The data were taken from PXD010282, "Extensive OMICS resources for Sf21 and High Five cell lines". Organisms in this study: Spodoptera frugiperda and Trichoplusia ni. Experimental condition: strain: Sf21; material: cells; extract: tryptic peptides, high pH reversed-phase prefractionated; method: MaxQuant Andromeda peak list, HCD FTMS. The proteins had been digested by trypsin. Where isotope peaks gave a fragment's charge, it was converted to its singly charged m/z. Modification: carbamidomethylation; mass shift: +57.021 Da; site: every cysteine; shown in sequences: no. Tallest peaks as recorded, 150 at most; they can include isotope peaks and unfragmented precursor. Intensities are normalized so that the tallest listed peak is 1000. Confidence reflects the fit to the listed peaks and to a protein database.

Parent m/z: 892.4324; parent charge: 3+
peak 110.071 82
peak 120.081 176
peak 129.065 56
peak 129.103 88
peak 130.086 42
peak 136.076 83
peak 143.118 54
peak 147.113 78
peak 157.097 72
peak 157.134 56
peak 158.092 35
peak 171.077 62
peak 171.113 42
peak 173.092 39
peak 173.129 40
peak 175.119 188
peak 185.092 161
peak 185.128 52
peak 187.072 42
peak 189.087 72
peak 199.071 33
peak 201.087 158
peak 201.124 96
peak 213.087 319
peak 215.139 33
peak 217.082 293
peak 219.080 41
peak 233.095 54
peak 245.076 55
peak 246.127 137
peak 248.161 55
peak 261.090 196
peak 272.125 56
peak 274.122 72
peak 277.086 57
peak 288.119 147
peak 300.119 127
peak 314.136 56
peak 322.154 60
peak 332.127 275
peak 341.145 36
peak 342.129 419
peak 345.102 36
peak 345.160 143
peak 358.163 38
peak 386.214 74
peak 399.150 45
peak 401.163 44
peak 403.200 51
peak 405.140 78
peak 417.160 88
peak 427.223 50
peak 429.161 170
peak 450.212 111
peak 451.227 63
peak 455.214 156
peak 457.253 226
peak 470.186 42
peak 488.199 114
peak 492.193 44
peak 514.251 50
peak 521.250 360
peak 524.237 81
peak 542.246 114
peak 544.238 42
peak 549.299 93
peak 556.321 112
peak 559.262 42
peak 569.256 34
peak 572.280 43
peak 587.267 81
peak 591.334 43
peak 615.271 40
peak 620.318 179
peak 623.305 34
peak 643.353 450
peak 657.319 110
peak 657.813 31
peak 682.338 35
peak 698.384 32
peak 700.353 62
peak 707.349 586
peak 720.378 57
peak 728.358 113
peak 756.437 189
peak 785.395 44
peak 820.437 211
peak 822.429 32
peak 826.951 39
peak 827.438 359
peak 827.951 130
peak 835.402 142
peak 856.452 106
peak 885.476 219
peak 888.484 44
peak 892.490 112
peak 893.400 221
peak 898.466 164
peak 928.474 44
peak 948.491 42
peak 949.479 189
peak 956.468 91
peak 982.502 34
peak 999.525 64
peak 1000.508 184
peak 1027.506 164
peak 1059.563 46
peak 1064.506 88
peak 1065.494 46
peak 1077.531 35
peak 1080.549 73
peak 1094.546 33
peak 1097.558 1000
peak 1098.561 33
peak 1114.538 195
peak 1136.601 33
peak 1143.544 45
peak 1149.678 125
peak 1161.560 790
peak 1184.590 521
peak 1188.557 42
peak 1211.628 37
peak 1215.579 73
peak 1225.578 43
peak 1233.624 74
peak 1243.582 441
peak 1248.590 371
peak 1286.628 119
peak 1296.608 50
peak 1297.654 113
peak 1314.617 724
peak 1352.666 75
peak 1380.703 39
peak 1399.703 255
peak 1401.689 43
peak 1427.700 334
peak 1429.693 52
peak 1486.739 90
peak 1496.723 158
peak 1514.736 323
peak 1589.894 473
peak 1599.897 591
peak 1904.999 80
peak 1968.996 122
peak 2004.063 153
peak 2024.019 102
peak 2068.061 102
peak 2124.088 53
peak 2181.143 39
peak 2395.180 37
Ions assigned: 175.119 [y(1)], 322.154 [y(2)], 450.212 [y(3)], 521.250 [y(4)], 620.318 [y(5)], 707.349 [y(6)], 820.437 [y(7)], 949.479 [y(8)], 1064.506 [y(9)], 1161.560 [y(10)], 1248.590 [y(11)], 1094.546 [y(19)^2], 217.082 [b(2)], 288.119 [b(3)], 417.160 [b(4)], 488.199 [b(5)], 587.267 [b(6)], 700.353 [b(7)], 856.452 [b(8)], 1114.538 [b(10)], 1243.582 [b(11)], 1314.617 [b(12)], 1427.700 [b(13)], 1514.736 [b(14)], 158.092 [y(1)-NH3], 386.214 [y(3)-CH4SO], 457.253 [y(4)-CH4SO], 556.321 [y(5)-CH4SO], 643.353 [y(6)-CH4SO], 756.437 [y(7)-CH4SO], 885.476 [y(8)-CH4SO], 1000.508 [y(9)-CH4SO], 524.237 [y(9)-NH3^2], 1097.558 [y(10)-CH4SO], 1143.544 [y(10)-H2O], 572.280 [y(10)-H2O^2], 1184.590 [y(11)-CH4SO], 2124.088 [y(19)-CH4SO], 199.071 [b(2)-H2O], 399.150 [b(4)-H2O], 470.186 [b(5)-H2O], 569.256 [b(6)-H2O], 682.338 [b(7)-H2O], 1225.578 [b(11)-H2O], 1296.608 [b(12)-H2O], 1496.723 [b(14)-H2O], 189.087 [a(2)], 1215.579 [a(11)], 1286.628 [a(12)], 1399.703 [a(13)], 1486.739 [a(14)], 272.125 [internal AEA], 300.119 [internal SPD], 342.129 [internal PDE], 358.163 [internal DEL], 429.161 [internal SPDE], 455.214 [internal PDEL], 542.246 [internal PDELS], 544.238 [internal REEE], 1098.561 [y(10)-CH4SO 13C]
Likeliest peptide: TDAEAVLREEEAISPDELSVAQM[+15.9949]R (very strong)
Formula: C110H183N31O44S | Monoisotopic mass: 2674.2756 Da | Mass error: -0.1 ppm | Measured neutral mass: 2674.275 Da | Order taken from the database: T1-D2